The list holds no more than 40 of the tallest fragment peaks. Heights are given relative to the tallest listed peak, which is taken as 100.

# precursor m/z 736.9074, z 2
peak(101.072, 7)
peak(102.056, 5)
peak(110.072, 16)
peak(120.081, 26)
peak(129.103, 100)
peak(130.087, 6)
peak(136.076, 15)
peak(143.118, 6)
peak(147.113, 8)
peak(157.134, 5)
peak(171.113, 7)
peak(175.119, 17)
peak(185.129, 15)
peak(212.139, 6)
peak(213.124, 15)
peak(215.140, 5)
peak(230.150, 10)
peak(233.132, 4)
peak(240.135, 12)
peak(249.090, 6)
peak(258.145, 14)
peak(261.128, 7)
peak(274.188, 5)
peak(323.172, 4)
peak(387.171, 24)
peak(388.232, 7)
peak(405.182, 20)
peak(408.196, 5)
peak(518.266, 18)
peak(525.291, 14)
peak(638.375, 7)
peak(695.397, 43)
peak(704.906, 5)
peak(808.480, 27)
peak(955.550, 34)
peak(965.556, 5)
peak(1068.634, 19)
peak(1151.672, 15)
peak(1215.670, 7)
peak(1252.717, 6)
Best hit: (cam)-VTM(ox)LFLGLHNVR 75%
Peak labels: a1+ at 129.103, y6+ at 695.397, y8+ at 955.550, y7+ at 808.480, imm F at 120.081, b3-H2O+ at 387.171, b3+ at 405.182, y9+ at 1068.634, b4+ at 518.266, y1+ at 175.119, imm H at 110.072, y10-CH4SO+ at 1151.672, b2+ at 258.145, y4+ at 525.291, b2-H2O+ at 240.135, a2+ at 230.150, internal M(ox)L at 261.128, y3+ at 388.232, internal LG at 171.113, y5+ at 638.375, y10+ at 1215.670, y11-CH4SO+ at 1252.717, internal LG-CO at 143.118, internal TM(ox) at 249.090, y2+ at 274.188, internal M(ox)LF at 408.196, prec-CH4SO++ at 704.906, internal M(ox)L-CO at 233.132

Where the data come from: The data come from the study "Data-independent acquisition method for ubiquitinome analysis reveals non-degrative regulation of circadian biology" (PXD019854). Sample species: Homo sapiens. Conditions of this sample: strain: U2OS; material: cells; treatment: MG132 (proteasome inhibitor); dose: 10 µM; time: 4 h; medium: DMEM with 10% fetal bovine serum; extract: diGly (K-ε-GG) antibody enrichment; fraction: pool P1. The enzyme used for digestion was trypsin. The peptide ions were fragmented by HCD; the mass spectrometer was Q Exactive.